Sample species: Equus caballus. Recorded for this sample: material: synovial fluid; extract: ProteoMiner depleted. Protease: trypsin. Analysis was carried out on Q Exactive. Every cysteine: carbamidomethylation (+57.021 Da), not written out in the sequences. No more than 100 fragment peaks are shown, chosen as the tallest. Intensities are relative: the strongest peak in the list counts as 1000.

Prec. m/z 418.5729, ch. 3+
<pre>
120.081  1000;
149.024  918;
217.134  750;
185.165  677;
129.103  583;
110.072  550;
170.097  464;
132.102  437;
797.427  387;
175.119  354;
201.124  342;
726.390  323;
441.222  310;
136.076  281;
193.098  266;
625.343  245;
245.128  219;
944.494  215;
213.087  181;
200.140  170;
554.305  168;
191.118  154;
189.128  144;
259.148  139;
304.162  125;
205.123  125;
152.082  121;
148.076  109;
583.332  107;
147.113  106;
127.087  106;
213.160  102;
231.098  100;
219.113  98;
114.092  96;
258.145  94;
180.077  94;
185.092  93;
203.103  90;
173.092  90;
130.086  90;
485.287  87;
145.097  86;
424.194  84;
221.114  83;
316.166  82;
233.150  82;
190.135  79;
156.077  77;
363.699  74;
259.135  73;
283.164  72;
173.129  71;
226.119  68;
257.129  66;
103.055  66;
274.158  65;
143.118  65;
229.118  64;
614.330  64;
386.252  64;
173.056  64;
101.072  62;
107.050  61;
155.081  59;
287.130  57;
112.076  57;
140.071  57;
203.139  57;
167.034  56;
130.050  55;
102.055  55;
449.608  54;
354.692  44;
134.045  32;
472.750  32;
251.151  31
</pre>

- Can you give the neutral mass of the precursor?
  The m/z less the proton mass (1.00728), all multiplied by 3, is 1252.697 Da.

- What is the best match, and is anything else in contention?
  LVPFATALHER
Confidence in the match: near certain, 99%

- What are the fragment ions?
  {"175.119": "y(1)", "304.162": "y(2)", "441.222": "y(3)", "221.114": "y(3)++", "554.305": "y(4)", "625.343": "y(5)", "726.390": "y(6)", "363.699": "y(6)++", "797.427": "y(7)", "944.494": "y(8)", "472.750": "y(8)++", "213.160": "b(2)", "424.194": "y(3)-NH3", "354.692": "y(6)-H2O++", "185.165": "a(2)", "316.166": "int(PFA)", "102.055": "immonium E", "110.072": "immonium H", "120.081": "immonium F"}